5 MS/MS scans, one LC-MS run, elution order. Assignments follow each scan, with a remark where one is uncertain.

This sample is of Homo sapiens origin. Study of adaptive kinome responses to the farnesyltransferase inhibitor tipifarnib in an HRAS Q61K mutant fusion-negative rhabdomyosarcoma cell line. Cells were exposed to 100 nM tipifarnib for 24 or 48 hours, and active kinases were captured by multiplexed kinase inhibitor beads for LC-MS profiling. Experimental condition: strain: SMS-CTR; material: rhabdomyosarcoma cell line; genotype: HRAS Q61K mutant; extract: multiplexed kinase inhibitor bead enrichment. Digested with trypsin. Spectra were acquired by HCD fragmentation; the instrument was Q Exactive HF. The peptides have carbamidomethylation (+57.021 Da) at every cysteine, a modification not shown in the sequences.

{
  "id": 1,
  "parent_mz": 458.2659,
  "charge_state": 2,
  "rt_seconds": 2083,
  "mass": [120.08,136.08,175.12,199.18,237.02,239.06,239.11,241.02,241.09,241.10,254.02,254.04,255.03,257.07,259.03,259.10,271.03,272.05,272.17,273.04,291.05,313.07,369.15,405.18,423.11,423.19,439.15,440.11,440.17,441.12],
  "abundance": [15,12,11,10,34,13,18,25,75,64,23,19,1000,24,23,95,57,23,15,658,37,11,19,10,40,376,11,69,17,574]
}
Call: no reliable match
Observed mass: 914.517 Da

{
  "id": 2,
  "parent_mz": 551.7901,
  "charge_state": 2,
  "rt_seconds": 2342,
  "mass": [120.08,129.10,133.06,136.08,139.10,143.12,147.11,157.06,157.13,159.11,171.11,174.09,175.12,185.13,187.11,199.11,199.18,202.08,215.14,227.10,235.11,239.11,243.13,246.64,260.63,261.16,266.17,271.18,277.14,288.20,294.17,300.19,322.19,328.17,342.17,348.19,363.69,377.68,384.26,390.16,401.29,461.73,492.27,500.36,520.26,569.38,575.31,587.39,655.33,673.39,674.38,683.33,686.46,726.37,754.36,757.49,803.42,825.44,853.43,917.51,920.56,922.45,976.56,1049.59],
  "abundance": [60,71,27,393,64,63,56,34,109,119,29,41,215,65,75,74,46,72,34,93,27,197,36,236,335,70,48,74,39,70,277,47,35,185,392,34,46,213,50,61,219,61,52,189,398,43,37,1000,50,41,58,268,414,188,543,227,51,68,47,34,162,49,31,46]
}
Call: NSDLGELINK (weak, 40%)
Observed mass: 1101.566 Da
Fragment assignments:
b2 202.08
y1-H2O 129.10
y2 261.16
y1 147.11
a2 174.09
y6 673.39

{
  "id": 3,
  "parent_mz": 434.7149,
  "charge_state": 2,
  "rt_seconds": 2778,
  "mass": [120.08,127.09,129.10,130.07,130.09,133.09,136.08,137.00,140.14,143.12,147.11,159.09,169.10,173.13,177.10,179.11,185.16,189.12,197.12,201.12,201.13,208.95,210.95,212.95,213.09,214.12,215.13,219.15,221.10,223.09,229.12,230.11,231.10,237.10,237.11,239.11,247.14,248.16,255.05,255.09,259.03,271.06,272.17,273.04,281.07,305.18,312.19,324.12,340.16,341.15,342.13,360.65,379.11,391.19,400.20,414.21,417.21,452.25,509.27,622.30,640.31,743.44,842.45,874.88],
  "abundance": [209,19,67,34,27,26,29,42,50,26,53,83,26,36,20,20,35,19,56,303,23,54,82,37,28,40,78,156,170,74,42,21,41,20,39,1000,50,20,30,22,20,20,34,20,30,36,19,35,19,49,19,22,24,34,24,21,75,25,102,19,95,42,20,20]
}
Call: DLMGFGTK (strong, 95%)
PTMs: none | Elemental formula: C38H61N9O12S | Intensity explained: 25% | Bonds covered: 6 of 7 | From protein: Serine/threonine-protein kinase mTOR (MTOR, P42345) | Observed mass: 867.415 Da
Fragment assignments:
a2 201.12
imm(F) 120.08
y5 509.27
y6 640.31
y1-H2O 129.10
y1 147.11
b2 229.12
y3 305.18
y1-NH3 130.09
y4 452.25
y2 248.16
y6-H2O 622.30

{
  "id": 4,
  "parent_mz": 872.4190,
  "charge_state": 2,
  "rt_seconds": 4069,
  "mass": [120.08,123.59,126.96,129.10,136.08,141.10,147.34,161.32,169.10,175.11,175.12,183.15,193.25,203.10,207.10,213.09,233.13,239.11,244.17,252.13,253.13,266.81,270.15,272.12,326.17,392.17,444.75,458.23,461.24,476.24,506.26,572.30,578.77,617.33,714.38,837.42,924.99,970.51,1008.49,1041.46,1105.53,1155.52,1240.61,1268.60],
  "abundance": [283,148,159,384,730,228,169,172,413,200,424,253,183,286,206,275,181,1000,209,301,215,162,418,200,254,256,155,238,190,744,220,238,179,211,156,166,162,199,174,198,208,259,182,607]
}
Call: LPDYKPYPMYPATTS (strong, 85%)
PTMs: none | Elemental formula: C82H118N16O24S | Intensity explained: 39% | Bonds covered: 6 of 14 | From protein: Cyclin-dependent kinase 5 (CDK5, Q00535) | Observed mass: 1742.823 Da
Fragment assignments:
y5 476.24
imm(Y) 136.08
b10 1268.60
int. PAT 270.15
int. PAT-H2O 252.13
int. YPM 392.17
b3 326.17
a2 183.15
y5-H2O 458.23
b5 617.33
b9 1105.53
y2 207.10
a10 1240.61
b6 714.38

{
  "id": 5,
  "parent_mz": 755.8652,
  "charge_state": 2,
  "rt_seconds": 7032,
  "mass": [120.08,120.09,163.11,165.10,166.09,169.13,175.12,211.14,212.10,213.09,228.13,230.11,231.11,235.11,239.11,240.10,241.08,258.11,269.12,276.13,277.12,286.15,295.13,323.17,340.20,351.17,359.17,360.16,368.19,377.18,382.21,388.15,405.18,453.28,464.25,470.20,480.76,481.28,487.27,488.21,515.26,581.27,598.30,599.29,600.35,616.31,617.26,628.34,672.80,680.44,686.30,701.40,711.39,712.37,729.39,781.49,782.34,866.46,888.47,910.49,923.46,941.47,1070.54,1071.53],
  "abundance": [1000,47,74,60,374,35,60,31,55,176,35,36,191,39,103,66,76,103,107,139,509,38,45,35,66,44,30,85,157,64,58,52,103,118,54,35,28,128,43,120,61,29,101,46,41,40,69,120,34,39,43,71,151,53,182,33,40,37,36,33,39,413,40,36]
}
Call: LPNGVFTPDFQEF (very strong, 99%)
PTMs: none | Elemental formula: C72H99N15O21 | Intensity explained: 75% | Bonds covered: 8 of 12 | From protein: Dual specificity mitogen-activated protein kinase kinase 2 (MAP2K2, P36507) | Observed mass: 1509.716 Da
Fragment assignments:
imm(F) 120.08
y2-H2O 277.12
b9 941.47
y1 166.09
b7 729.39
int. PD 213.09
int. PNGV 368.19
b7-H2O 711.39
int. FQ 276.13
b5 481.28
int. PDFQ 488.21
b6 628.34
a5 453.28
int. PNG 269.12
int. QE 258.11
y3-H2O 405.18
int. PDF 360.16
a7 701.40
int. PDFQE 617.26
int. QE-H2O 240.10
int. PNGVF 515.26
b4 382.21
int. PN 212.10
b5-NH3 464.25
b7-NH3 712.37
y2 295.13
a6 600.35
y6 782.34
b10-H2O 1070.54
int. PNGVFT 616.31
b9-H2O 923.46
int. QE-CO 230.11
b10-NH3 1071.53
b2 211.14